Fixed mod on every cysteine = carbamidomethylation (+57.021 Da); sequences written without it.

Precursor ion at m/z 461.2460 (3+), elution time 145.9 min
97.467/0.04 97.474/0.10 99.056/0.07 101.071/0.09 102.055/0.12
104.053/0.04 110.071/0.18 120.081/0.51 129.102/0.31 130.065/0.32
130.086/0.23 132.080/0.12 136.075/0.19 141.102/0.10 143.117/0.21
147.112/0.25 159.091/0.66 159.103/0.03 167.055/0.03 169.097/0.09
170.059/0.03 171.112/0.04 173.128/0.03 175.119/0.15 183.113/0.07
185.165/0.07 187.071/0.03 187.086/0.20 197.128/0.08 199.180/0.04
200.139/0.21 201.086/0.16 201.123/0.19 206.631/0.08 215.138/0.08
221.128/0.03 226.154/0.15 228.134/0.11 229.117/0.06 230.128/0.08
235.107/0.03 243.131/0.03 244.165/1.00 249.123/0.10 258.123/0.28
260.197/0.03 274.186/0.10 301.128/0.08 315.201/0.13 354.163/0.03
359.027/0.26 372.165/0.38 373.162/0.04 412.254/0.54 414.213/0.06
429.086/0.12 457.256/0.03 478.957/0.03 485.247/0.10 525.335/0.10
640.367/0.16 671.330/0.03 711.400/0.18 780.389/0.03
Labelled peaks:
- 147.112: y1 +K
- 244.165: y2 +P
- 315.201: y3 +A
- 412.254: y4 +P
- 206.631: y4++
- 525.335: y5 +I
- 640.367: y6 +D
- 711.400: y7 +A
- 258.123: b2 +AW
- 372.165: b3 +N
- 485.247: b4 +I
- 671.330: b5 +W
- 129.102: y1-H2O
- 130.086: y1-NH3
- 226.154: y2-H2O
- 230.128: a2
- 457.256: a4
- 141.102: int PA-CO
- 169.097: int PA
- 187.071: int AD
- 200.139: int NI-CO
- 201.123: int DI-CO
- 228.134: int NI
- 229.117: int DI
- 301.128: int WN
- 414.213: int WNI
- 159.091: imm(W)
Proposed sequence: AWNIWADIPAPK
Est. probability: 99%
Modifications: none; Formula: C67H96N16O16; Theoretical neutral mass: 1380.7190 Da; Precursor mass error: -2.1 ppm; Share of listed intensity explained: 60%; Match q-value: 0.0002; Source protein: Alpha-aminoadipic semialdehyde dehydrogenase (Aldh7a1, Q9DBF1); Species: Mus musculus; Residues the ladder does not order: A1-W2

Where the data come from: This sample is of Mus musculus origin. Sample conditions: genotype: wild type. Proteins were subjected to digestion with trypsin. Spectra from Q Exactive Plus, fragmentation method HCD.